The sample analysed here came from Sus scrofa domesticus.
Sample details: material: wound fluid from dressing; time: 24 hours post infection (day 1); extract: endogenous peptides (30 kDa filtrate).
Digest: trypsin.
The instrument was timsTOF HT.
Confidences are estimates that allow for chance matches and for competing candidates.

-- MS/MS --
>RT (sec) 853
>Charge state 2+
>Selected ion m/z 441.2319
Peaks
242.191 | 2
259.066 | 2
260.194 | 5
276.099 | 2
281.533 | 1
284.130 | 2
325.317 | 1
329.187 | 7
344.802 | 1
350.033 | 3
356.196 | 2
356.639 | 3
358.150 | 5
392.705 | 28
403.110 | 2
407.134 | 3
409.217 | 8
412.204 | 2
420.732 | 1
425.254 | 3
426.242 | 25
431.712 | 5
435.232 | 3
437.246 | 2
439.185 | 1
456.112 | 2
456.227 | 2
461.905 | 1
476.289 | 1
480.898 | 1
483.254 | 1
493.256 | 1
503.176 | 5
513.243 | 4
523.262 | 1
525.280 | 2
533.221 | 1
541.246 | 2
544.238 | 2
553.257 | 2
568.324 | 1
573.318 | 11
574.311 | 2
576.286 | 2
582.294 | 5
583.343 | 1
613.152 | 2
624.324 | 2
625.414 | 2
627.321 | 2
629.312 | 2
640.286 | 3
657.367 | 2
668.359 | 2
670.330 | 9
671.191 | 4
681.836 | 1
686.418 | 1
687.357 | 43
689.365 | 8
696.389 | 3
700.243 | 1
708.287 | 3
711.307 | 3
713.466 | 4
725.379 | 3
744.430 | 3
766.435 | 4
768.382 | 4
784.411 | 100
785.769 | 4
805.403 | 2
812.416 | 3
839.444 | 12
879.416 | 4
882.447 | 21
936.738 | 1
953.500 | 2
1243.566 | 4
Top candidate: PPNFPGPR
Estimated confidence: near certain, 99%
Also possible: n/a
Modifications: none
Chemical formula: C41H60N12O10
Precursor error: -7.1 ppm
Explained intensity: 54%
Bonds covered: 5 of 7
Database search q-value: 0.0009
Measured neutral mass: 880.449 Da
Residues whose order the peaks leave open: G6-R8
Ion assignments: 329.187 -> y3, 392.705 -> y7^2+, 409.217 -> y4-17, 426.242 -> y4, 456.227 -> b4, 513.243 -> internal PNFPG, 573.318 -> y5, 670.330 -> y6-17, 687.357 -> y6, 784.411 -> y7